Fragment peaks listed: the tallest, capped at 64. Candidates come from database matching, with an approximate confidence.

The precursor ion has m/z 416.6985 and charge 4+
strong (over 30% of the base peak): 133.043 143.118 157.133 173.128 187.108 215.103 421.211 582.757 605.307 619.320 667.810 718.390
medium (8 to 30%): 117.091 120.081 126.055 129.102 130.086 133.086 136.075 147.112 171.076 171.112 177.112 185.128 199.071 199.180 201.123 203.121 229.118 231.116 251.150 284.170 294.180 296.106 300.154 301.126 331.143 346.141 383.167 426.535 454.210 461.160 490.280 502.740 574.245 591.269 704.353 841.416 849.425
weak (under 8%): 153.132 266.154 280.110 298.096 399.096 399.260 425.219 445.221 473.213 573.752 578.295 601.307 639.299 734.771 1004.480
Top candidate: ESLGLC[Carbamidomethyl]YHLHC[Carbamidomethyl]FK
Confidence: firm
Mods: carbamidomethylation on C6 and carbamidomethylation on C11; Elemental formula: C74H110N20O20S2; Intensity explained: 39%; Bonds covered: 10 of 12; Protein: LIM domain only protein 7 (LMO7, Q8WWI1); Protein positions: 1630-1642; Precursor neutral mass: 1662.765 Da; Residues the ladder does not order: E1-L3
Identified fragments:
147.112 → y1
294.180 → y2
454.210 → y3
591.269 → y4
704.353 → y5
841.416 → y6
421.211 → y6^2
1004.480 → y7
502.740 → y7^2
582.757 → y8^2
639.299 → y9^2
426.535 → y9^3
667.810 → y10^2
129.102 → y1-H2O
130.086 → y1-NH3
574.245 → y4-NH3
199.071 → b2-H2O
331.143 → internal GLC[Carbamidomethyl]
461.160 → internal C[Carbamidomethyl]YH
120.081 → F immonium
133.043 → C(cam) immonium
136.075 → Y immonium

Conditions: The sample was sourced from Homo sapiens. Steady-state SILAC comparison of autophagy-deficient (Atg5 knockout) and wild-type primary human fibroblasts. Heavy-labeled wild-type cells with vector were mixed 1:1 with unlabeled Atg5-/- cells from quiescent cultures, then fractionated and analyzed by LC-MS/MS. Conditions of this sample: run type: fraction series; material: primary fibroblasts, quiescent; genotype: mixed 1:1: Atg5 knockout and wild type with vector; method: SILAC 13C6 Arg/Lys heavy (wild type) vs light (Atg5-/-), high-pH fractionation, Q Exactive; silac mix: heavy wild type plus vector, light Atg5-/-; fraction: fraction 6. Note that fragmentation was by HCD.